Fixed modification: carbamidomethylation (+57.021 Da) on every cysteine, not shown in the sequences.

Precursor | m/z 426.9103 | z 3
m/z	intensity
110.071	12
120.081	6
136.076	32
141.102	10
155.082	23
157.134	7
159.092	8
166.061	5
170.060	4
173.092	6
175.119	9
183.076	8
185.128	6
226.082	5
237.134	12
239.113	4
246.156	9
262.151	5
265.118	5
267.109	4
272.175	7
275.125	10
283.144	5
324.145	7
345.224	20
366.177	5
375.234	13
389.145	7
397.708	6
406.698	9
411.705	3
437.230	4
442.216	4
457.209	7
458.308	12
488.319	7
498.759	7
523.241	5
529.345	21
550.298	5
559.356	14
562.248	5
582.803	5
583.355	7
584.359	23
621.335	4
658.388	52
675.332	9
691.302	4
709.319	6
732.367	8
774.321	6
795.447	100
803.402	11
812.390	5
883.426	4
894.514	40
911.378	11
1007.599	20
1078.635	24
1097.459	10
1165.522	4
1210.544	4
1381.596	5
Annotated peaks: nothing assigned
Peptide call: unidentified
Observed mass: 1277.709 Da

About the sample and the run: Proteins were digested with trypsin. These spectra were measured on Orbitrap Fusion Lumos. The software merged each recognised isotope cluster into one peak at charge 1.